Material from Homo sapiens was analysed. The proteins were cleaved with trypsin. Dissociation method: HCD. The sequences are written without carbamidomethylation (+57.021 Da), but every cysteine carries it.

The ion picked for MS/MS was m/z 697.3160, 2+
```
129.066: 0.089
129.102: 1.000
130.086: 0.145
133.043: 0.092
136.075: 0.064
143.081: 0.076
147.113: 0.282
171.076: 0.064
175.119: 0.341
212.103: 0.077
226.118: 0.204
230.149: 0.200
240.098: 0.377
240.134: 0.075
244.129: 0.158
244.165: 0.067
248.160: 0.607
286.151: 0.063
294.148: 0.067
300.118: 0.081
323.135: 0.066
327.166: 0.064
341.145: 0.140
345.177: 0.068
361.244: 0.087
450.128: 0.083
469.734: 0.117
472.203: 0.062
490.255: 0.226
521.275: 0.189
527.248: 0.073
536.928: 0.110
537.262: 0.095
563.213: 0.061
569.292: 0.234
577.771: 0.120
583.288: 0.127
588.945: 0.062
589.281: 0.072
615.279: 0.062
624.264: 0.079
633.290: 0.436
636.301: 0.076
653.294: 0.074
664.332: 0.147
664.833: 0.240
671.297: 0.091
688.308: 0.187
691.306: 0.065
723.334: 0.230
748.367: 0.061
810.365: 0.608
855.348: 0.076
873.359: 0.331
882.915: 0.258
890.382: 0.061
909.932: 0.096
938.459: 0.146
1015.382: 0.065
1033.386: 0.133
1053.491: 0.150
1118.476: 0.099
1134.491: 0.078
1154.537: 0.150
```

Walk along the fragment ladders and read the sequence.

Precursor m/z 697.3160 at 2+ works out to 1392.617 Da neutral mass.

y ladder, read from the C-terminal end, beginning with water plus a proton (19.018):
y1 147.113: +128.095 = K
y2 248.160: +101.047 = T
y3 361.244: +113.084 = L/I
y4 521.275: +160.031 = C(+57.02)
y5 636.301: +115.026 = D
y6 723.334: +87.033 = S
y7 810.365: +87.031 = S
y8 938.459: +128.094 = K
y9 1053.491: +115.032 = D
y10 1154.537: +101.046 = T
MH+ minus the last y ion: 239.09 = an unread stretch

b series | from N-terminus | start H+ (1.007):
b ion 240.098: +239.091 = an unread stretch
b ion 341.145: +101.047 = T
b ion 671.297: +330.152 = an unread stretch
b ion 873.359: +202.062 = a gap that fits A + M, or D + S (order open)
b ion 1033.386: +160.027 = C(+57.02)
Difference between MH+ less water and the last b ion: 342.23 = an unread stretch

Sequence with mass gaps: [gap 239.091]TDKSSDCLTK. Each L may be isoleucine.

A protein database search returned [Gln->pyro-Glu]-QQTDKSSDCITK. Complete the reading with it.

239.091: [Gln->pyro-Glu]-QQ, 239.091 by calculation
Peptide mass: 1392.619 Da (calculated).

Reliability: near certain
Fragment assignments: 129.102 (y1-H2O), 130.086 (y1-NH3), 133.043 (imm. C(cam)), 147.113 (y1), 212.103 (a2), 230.149 (y2-H2O), 240.098 (b2), 244.129 (int. DK), 248.160 (y2), 323.135 (b3-H2O), 327.166 (int. TDK-H2O), 341.145 (b3), 345.177 (int. TDK), 361.244 (y3), 450.128 (int. SSDC), 469.734 (y8²⁺), 521.275 (y4), 527.248 (y9²⁺), 577.771 (y10²⁺), 624.264 (b11²⁺), 633.290 (y11-NH3²⁺), 636.301 (y5), 653.294 (b6-H2O), 671.297 (b6), 688.308 (parent-H2O²⁺), 723.334 (y6), 810.365 (y7), 855.348 (b8-H2O), 873.359 (b8), 938.459 (y8), 1015.382 (b9-H2O), 1033.386 (b9), 1053.491 (y9), 1154.537 (y10)